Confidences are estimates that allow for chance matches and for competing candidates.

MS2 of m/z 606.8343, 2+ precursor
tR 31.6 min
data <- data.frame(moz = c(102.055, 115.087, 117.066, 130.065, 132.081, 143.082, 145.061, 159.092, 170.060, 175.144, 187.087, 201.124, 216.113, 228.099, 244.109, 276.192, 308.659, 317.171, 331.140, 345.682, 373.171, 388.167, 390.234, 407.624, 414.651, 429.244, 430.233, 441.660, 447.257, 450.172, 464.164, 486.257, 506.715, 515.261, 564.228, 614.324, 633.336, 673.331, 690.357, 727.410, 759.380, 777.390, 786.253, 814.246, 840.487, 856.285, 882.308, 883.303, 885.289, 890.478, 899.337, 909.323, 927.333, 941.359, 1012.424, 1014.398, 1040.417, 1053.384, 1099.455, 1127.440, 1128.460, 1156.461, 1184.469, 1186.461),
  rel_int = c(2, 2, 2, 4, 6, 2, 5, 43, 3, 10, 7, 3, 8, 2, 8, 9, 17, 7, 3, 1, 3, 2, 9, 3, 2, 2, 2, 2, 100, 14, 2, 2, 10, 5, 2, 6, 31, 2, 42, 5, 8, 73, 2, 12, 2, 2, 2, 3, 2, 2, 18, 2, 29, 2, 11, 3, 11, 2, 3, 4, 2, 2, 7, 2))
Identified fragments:
mz,ion
515.261,y5
614.324,y6 +V
727.410,y7 +L
840.487,y8 +I
145.061,b2 +SG
373.171,b4 +ID
486.257,b5 +I
117.066,a2
Peptide: SGIDILVGT[+27.9949]PGR
Probability: 0.35
Neutral mass: 1211.654 Da

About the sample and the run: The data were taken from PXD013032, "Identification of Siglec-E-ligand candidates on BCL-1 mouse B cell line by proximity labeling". Species: Mus musculus. For digestion, trypsin was used. Peptides were fragmented with HCD and the spectra were recorded on Orbitrap Fusion.